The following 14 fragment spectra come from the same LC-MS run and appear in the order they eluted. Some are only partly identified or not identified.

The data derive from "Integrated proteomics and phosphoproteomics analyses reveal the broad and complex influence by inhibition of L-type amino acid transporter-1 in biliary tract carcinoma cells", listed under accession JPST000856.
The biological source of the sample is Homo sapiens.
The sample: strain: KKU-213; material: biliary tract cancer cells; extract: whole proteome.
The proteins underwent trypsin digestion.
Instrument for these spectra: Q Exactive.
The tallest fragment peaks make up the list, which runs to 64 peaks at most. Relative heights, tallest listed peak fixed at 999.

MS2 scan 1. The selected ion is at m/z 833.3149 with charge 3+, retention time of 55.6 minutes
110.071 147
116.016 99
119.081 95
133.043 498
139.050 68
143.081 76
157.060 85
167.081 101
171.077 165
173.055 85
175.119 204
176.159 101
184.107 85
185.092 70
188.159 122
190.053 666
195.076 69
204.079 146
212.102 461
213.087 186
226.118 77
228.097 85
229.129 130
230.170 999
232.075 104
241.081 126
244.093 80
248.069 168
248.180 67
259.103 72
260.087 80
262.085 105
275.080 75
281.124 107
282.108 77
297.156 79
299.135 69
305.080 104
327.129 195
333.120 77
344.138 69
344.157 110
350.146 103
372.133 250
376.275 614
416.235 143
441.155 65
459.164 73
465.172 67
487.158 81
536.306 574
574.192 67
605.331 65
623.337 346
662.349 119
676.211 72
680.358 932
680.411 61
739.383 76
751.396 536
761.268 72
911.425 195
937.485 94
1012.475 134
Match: (+42.01)-M(+15.99)DPNC(+57.02)SC(+57.02)ATGGSC(+57.02)TC(+57.02)TGSC(+57.02)K(+229.16) (confidence 90%)
Bond coverage: 7 of 19; Source protein: Metallothionein-1A (MT1A, P04731); Order not shown by the fragments: P3-C5, S6-T16
What each peak is:
mz,ion
376.275,y1
536.306,y2
623.337,y3
680.358,y4
190.053,b1
305.080,b2
676.211,b5
605.331,y3-H2O
662.349,y4-H2O
241.081,b2-CH4SO
327.129,DPN internal
333.120,C(+57.02)AT internal
372.133,PNC(+57.02) internal
459.164,PNC(+57.02)S internal
487.158,DPNC(+57.02) internal
133.043,imm C(cam)
230.170,cleaved tag

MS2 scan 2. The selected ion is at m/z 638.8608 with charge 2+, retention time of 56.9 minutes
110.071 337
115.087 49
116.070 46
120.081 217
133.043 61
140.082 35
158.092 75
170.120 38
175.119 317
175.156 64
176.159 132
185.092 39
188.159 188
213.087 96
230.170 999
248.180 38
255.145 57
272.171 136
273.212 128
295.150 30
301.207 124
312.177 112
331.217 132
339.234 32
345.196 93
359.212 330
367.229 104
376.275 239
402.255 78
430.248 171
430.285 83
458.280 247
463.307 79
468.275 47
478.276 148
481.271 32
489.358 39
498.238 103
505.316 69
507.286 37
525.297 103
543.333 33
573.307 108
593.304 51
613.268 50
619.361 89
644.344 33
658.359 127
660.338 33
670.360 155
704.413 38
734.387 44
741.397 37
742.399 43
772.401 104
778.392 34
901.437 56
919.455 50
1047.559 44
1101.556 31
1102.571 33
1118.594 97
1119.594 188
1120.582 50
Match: (+229.16)-DLDAQEK(+229.16) (confidence 75%)
What each peak is:
mz,ion
376.275,y1
505.316,y2
704.413,y4
345.196,b1
458.280,b2
573.307,b3
644.344,b4
772.401,b5
901.437,b6
430.285,a2
230.170,cleaved tag

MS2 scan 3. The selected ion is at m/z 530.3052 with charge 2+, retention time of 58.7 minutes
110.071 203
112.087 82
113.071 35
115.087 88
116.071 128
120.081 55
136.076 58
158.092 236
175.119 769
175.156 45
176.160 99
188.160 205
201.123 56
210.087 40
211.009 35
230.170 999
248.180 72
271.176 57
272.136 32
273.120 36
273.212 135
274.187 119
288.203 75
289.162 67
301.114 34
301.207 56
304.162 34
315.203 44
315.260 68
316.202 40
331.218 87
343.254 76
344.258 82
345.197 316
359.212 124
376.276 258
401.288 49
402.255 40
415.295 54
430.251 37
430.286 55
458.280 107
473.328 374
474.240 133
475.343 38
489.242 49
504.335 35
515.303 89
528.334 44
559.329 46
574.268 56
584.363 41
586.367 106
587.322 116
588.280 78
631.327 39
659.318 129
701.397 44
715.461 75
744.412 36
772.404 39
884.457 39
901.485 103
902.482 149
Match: unknown

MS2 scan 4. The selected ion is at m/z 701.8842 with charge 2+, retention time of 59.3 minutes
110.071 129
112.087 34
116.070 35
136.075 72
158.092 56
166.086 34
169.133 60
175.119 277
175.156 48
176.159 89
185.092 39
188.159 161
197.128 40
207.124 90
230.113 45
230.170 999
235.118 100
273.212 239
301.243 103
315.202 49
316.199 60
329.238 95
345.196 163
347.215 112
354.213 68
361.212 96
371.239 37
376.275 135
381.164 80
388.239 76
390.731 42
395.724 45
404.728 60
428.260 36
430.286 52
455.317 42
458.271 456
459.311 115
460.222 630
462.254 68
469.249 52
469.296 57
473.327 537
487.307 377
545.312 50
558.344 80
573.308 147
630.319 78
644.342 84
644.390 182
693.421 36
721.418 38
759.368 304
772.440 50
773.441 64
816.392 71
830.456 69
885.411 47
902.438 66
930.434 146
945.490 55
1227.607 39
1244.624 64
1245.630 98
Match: unknown

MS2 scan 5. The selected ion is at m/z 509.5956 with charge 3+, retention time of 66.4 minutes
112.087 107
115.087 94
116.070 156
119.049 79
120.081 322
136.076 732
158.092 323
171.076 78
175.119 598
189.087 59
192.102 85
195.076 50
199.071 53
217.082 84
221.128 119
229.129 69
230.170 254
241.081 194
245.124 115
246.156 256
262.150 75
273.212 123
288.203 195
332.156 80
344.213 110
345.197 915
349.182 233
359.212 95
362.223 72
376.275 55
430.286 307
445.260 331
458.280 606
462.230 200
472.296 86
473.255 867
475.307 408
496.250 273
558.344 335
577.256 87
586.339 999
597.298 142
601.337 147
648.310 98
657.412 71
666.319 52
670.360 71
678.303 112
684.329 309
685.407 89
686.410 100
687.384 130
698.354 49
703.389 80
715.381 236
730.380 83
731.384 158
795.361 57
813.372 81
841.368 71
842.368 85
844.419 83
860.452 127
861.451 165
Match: no reliable match

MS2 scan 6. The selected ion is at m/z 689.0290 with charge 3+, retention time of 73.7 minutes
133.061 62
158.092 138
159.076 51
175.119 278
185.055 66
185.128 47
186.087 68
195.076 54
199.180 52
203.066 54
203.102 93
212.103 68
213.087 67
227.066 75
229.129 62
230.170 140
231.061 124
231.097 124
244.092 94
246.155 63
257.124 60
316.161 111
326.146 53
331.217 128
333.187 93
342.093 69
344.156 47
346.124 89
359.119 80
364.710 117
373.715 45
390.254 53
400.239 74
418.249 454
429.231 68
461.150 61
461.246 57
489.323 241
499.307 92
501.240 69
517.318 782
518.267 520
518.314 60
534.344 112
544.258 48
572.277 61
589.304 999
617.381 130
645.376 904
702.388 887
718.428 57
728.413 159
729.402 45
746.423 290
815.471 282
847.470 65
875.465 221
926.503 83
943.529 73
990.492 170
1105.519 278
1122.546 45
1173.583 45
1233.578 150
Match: not identified

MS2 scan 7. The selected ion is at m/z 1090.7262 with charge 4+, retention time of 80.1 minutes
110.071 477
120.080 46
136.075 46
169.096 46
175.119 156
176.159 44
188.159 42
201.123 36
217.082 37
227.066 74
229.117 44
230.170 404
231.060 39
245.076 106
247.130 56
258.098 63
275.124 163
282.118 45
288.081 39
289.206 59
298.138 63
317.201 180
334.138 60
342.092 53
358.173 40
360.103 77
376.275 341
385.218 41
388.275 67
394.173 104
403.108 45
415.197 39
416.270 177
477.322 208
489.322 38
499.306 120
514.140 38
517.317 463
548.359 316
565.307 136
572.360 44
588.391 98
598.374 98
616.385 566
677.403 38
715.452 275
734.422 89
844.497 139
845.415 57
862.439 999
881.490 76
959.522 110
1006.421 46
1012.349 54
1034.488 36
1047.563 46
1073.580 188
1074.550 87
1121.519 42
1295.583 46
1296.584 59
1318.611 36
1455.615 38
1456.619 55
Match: (+229.16)-SVTVVEDDEDEDGDDLLHHHHGSHC(+57.02)SSSGDPAEYNLR (confidence 90%)
Bond coverage: 16 of 36; Source protein: Prelamin-A/C (LMNA, P02545); Order not shown by the fragments: E9-D10, E11-H24, G29-D30, P31-E33, Y34-L36
What each peak is:
mz,ion
175.119,y1
565.307,y4
862.439,y7
1034.488,y9
1121.519,y10
1295.583,y12
1455.615,y13
317.201,b1
416.270,b2
517.317,b3
616.385,b4
715.452,b5
844.497,b6
959.522,b7
1074.550,b8
1318.611,b10
385.218,y3-NH3
845.415,y7-NH3
499.306,b3-H2O
598.374,b4-H2O
289.206,a1
388.275,a2
489.322,a3
588.391,a4
169.096,PA internal
201.123,VT internal
217.082,ED-CO internal
227.066,ED-H2O internal
229.117,VE internal
231.060,DD internal
245.076,ED internal
247.130,HH-CO internal
275.124,HH internal
282.118,HGS internal
288.081,DGD internal
298.138,PAE internal
342.092,EDD-H2O internal
360.103,EDD internal
403.108,DGDD internal
110.071,imm H
136.075,imm Y
230.170,cleaved tag
1296.584,y12 isotope
1456.619,y13 isotope

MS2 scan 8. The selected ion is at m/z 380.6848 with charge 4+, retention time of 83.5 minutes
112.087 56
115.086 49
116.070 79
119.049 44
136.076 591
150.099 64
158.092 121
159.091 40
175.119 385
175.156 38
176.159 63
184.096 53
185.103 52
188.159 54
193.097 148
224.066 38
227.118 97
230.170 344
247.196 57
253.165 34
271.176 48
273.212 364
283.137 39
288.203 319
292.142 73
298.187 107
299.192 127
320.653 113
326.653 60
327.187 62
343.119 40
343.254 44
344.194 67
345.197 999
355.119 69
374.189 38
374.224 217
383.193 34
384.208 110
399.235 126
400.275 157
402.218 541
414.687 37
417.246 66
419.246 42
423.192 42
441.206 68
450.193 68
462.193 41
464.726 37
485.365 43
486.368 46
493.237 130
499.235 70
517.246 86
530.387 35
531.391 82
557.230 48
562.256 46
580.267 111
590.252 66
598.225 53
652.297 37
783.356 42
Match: no confident match

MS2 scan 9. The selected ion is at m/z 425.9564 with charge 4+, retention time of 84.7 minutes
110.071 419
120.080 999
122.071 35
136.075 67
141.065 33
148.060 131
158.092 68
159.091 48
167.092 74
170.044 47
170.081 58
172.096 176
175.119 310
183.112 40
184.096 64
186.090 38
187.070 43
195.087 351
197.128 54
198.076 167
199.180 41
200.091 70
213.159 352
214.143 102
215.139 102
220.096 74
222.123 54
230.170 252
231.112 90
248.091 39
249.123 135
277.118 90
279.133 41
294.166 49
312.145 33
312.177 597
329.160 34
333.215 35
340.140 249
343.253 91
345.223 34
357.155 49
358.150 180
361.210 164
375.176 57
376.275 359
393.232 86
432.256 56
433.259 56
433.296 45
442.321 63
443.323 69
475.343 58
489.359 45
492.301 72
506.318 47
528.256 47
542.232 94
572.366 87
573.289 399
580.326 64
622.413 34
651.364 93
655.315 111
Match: unidentified

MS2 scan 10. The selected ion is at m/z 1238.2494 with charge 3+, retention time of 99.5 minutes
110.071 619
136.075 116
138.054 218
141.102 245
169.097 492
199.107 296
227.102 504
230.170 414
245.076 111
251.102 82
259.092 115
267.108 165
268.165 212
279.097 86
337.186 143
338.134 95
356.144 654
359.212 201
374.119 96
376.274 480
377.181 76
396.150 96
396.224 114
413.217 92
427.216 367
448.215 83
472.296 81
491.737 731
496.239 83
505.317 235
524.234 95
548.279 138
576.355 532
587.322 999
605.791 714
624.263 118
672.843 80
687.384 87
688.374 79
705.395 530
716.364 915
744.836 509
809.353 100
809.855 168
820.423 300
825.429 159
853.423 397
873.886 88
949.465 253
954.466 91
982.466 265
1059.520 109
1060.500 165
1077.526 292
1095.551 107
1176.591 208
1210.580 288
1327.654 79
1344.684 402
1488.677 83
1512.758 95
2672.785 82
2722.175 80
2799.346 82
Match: (+229.16)-ELDEHELDYDEEVPEEPAPAVQEDEAEK(+229.16) (confidence 99%)
Bond coverage: 21 of 27; Source protein: Zinc finger CCCH domain-containing protein 18 (ZC3H18, Q86VM9); Order not shown by the fragments: Y9-D10, V13-E16, P17-A18, P19-A20
What each peak is:
mz,ion
376.274,y1
505.317,y2
576.355,y3
705.395,y4
820.423,y5
949.465,y6
1077.526,y7
1176.591,y8
1344.684,y10
672.843,y10^2+
1512.758,y12
359.212,b1
472.296,b2
587.322,b3
716.364,b4
853.423,b5
427.216,b5^2+
982.466,b6
491.737,b6^2+
1095.551,b7
548.279,b7^2+
1210.580,b8
605.791,b8^2+
1488.677,b10
744.836,b10^2+
809.353,b11^2+
873.886,b12^2+
687.384,y4-H2O
688.374,y4-NH3
1059.520,y7-H2O
1060.500,y7-NH3
1327.654,y10-NH3
825.429,a5
954.466,a6
141.102,PA-CO internal
169.097,PA internal
199.107,PE-CO internal
227.102,PE internal
245.076,DE internal
251.102,DY-CO internal
259.092,EE internal
267.108,EH internal
268.165,PAV internal
279.097,DY internal
337.186,PAPA internal
338.134,PEE-H2O internal
356.144,PEE internal
374.119,DEE internal
396.150,EHE internal
396.224,PAVQ internal
524.234,PEEPA internal
110.071,imm H
136.075,imm Y
230.170,cleaved tag
809.855,b11^2+ isotope

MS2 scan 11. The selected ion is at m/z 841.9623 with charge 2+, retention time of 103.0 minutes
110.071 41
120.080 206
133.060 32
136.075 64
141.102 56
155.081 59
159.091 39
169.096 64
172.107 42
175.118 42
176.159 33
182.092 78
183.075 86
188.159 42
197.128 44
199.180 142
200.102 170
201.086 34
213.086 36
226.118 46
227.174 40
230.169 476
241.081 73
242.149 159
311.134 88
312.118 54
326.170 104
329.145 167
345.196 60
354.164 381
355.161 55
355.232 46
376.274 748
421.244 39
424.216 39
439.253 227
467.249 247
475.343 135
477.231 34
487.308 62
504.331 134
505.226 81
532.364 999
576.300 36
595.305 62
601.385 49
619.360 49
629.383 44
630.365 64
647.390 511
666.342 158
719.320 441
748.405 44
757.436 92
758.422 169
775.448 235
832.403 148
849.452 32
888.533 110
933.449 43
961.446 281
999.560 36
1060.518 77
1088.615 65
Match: unassigned

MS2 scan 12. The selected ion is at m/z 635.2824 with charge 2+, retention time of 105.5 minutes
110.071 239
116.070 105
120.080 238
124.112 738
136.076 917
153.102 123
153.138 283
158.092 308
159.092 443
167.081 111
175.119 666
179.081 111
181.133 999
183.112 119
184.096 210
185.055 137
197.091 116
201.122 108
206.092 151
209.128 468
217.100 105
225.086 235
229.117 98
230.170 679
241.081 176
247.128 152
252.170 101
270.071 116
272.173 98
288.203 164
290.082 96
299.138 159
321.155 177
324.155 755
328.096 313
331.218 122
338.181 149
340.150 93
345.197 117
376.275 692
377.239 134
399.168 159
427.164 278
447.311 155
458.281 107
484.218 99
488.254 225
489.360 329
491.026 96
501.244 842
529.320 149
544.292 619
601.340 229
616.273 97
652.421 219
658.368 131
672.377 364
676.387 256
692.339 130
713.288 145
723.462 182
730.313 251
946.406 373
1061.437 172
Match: no reliable match

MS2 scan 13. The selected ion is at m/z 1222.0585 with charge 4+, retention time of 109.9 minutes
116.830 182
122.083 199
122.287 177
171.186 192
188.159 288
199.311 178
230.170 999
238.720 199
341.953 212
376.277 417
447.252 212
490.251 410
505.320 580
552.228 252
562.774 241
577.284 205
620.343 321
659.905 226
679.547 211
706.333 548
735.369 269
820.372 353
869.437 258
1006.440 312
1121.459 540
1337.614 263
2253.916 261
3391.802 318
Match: (+229.16)-MESEGGADDSAEEGDLLDDDDNEDRGDDQLELIK(+229.16)DDEK(+229.16) (confidence 90%)
Bond coverage: 11 of 37; Source protein: Heterogeneous nuclear ribonucleoproteins C1/C2 (HNRNPC, P07910); Order not shown by the fragments: M1-E2, A7-D8, S10-E31, L32-K34
What each peak is:
mz,ion
376.277,y1
505.320,y2
620.343,y3
735.369,y4
659.905,y7^2+
490.251,b2
577.284,b3
706.333,b4
820.372,b6
1006.440,b8
1121.459,b9
230.170,cleaved tag

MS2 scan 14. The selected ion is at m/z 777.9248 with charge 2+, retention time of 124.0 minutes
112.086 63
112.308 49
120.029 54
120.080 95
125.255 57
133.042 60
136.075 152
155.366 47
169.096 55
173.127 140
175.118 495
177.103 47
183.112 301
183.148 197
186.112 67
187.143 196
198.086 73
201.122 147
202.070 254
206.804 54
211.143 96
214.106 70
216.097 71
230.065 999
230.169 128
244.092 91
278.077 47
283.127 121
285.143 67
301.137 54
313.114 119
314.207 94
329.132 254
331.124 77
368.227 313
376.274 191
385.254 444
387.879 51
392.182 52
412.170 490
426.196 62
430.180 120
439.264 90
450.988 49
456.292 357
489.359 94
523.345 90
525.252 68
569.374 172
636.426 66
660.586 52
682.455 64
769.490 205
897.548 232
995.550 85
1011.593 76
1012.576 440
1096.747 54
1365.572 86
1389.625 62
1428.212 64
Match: unassigned